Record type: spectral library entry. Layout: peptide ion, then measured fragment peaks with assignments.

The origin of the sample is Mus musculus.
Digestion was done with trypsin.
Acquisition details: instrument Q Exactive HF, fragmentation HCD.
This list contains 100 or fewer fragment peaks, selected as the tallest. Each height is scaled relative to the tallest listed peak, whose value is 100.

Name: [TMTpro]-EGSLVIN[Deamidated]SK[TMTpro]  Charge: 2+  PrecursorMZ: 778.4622
120.081=5 136.062=16
136.076=12 138.055=4
152.057=5 167.082=5
173.150=7 175.071=9
175.119=17 176.160=4
178.167=4 179.170=9
183.117=5 193.082=5
227.103=5 230.170=63
232.177=15 233.180=31
241.082=4 246.156=7
248.194=10 251.204=5
268.170=6 274.140=4
305.214=60(cleaved tag) 309.189=5
312.049=5 322.241=6
323.225=26 348.257=6
353.222=12 362.236=14
374.236=4 376.251=6
378.268=13 388.251=11
388.288=28 405.259=5
406.262=67(a1) 410.218=6
418.298=4 419.222=5
419.257=4 425.239=4
434.257=28(b1) 450.317=5
451.320=100(y1) 457.212=9
462.267=11 473.206=4
475.320=5 491.279=12(b2)
491.351=9 501.336=8
519.346=23 538.352=84(y2)
550.316=5(a3) 564.314=6
564.404=4 566.348=14
578.311=28(b3) 590.384=14
614.384=10 634.373=24
653.379=40(y3) 663.400=13(a4)
673.385=8(b4-H2O) 673.421=4
674.425=4 691.395=40(b4)
691.431=10 695.391=10
701.415=14 735.348=5
738.467=4 748.399=4
749.401=47 762.470=8(a5)
766.463=13(y4) 790.464=56(b5)
808.473=20 836.485=4
855.496=5 862.484=8
865.480=5 865.531=4(y5)
871.483=5 903.547=17(b6)
923.501=11 991.527=13
1018.575=18(b7) 1038.529=5
1106.553=19 1252.660=5
1394.772=6 1395.732=7
1396.717=10 1398.782=6
1400.807=9 1401.744=6
P(correct): 99%

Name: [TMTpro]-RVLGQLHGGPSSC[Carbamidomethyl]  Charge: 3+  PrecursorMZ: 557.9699
120.081=18 136.062=14
136.076=13 152.057=9
156.077=5 158.092=9
162.022=14 167.082=6
167.093=20 175.119=29
179.049=44(y1) 185.092=8
187.072=5 195.088=9
212.103=6 212.568=6
212.574=54 213.087=6
230.170=22 232.177=5
233.180=6 248.070=9(y2-H2O)
248.193=5 254.113=7
265.672=6 266.081=22(y2)
280.104=5 301.454=15
305.215=41(cleaved tag) 322.241=9
323.214=5 323.225=66
330.188=9 339.193=6
355.264=6 360.904=40
365.227=8 367.704=5
369.262=11 370.235=18
376.728=13 381.213=18
388.288=21 389.210=19
389.242=12 390.783=22
408.250=7 415.780=10
422.236=6 423.225=5
425.239=14 429.778=29(b5++)
430.740=5 431.242=56
434.256=7 436.232=6
442.272=8 445.238=23
450.316=6 451.320=17
457.211=18 461.302=7
463.284=6 472.322=32
473.206=13 486.320=35(b6++)
487.784=10 492.582=7
492.918=8 498.587=12
501.781=7 522.357=5
530.228=5 540.852=22
546.337=5(b7-NH3++) 548.373=6
554.849=17(b7++) 563.298=6
583.360=14(b8++) 594.341=8
611.871=27(b9++) 615.288=15
617.274=6 629.812=6
646.325=5 652.304=5
677.378=7 695.389=17
708.385=9 734.401=22
751.408=7 752.375=7
752.411=100 830.553=6(a5)
858.547=13(b5) 943.635=15(a6)
971.632=9(b6) 1029.522=5
1239.676=5 1482.676=5
P(correct): 99%